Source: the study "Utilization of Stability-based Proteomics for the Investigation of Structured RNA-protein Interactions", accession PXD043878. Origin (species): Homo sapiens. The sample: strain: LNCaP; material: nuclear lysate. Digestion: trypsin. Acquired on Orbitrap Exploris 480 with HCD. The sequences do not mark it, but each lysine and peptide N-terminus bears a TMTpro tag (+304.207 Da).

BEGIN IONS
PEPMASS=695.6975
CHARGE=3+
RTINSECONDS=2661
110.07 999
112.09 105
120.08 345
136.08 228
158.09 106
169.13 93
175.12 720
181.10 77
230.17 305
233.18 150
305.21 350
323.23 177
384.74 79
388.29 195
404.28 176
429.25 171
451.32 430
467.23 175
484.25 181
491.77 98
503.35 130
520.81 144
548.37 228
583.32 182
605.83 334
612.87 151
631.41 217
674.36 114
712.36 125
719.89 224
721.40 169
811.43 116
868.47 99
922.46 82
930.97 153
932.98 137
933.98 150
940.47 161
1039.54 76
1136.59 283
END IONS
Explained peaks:
y1	175.12
b5^2+	491.77
b7^2+	605.83
b9^2+	719.89
y1-NH3	158.09
y4-CH4SO	484.25
y5-CH4SO	583.32
y6-CH4SO	712.36
y7-CH4SO	811.43
y8-CH4SO	940.47
y9-CH4SO	1039.54
y10-CH4SO	1136.59
b3-NH3	721.40
b4-NH3	868.47
precursor-CH4SO^3+	674.36
R-NH3 immonium	112.09
F immonium	120.08
Y immonium	136.08
tag ion	305.21
Candidate sequences: {"RYNFPVEVEVPM(ox)ER": "very likely, 90%"}
Monoisotopic mass: 2084.0686 Da
Mass error: +1.0 ppm
Explained intensity: 48%
Bonds covered: 4 of 13
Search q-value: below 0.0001
Precursor neutral mass: 2084.071 Da